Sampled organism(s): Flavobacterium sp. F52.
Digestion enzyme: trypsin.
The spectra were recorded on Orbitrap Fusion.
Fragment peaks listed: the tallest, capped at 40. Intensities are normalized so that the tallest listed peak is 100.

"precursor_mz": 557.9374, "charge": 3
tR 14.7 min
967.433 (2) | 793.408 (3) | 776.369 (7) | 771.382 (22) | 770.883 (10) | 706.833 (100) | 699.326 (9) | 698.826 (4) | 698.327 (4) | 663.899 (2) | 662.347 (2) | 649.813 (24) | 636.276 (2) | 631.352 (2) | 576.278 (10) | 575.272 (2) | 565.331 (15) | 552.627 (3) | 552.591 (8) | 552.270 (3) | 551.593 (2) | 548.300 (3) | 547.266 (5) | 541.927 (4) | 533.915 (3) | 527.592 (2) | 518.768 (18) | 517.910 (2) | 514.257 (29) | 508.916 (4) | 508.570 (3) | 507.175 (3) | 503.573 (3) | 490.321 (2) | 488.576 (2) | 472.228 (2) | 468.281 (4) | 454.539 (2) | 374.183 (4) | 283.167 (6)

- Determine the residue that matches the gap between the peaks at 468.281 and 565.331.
  The interval measures 97.050 and matches proline (P), residue mass 97.053.

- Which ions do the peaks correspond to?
  468.281: y3 | 565.331: y4 | 283.167: y4^2 | 518.768: y8^2 | 576.278: y9^2 | 649.813: y10^2 | 706.833: y11^2 | 770.883: y12^2 | 514.257: y12^3 | 374.183: b3 | 636.276: b5 | 548.300: y4-NH3 | 662.347: y5-H2O | 698.327: y11-NH3^2 | 552.270: precursor-NH3^3 | 698.826: y11-NH3^2 iso1

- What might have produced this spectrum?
  MKNFDINEDPHRR
ID confidence: 99%